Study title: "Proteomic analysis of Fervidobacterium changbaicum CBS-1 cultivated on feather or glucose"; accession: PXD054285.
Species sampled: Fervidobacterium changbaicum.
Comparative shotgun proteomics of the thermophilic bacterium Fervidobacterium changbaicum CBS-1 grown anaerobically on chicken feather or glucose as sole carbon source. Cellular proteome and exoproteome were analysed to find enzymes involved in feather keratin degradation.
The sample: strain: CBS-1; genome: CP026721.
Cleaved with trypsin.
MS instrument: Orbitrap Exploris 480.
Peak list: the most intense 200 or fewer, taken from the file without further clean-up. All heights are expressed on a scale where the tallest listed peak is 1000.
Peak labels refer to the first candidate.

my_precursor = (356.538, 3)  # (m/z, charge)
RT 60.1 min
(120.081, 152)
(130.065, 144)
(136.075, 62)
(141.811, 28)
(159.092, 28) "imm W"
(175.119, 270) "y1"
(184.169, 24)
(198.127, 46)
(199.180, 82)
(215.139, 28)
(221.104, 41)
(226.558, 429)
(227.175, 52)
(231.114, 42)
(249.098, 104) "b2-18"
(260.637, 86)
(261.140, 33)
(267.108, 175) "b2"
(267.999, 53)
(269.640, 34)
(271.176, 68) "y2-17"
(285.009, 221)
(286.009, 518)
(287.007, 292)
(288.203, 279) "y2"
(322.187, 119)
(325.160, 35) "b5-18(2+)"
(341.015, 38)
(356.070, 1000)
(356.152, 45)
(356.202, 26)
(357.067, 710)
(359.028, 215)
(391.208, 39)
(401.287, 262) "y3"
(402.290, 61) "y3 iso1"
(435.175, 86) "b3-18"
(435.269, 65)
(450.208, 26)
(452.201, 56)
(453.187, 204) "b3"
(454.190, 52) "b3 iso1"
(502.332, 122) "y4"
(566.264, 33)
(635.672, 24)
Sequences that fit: {"EHWITLIR": "confident"}
PTMs: none
Chemical formula: C50H78N14O12
Calculated mass: 1066.5924 Da
Intensity explained: 27%
Cleavages seen: 6 of 7
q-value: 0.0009
Protein: Glycogen synthase (glgA, A0ABX5QPQ4)
Position in protein: 449-456
Protein's organism: Fervidobacterium changbaicum
Neutral mass: 1066.592 Da
Stretches of unproven order: E1-H2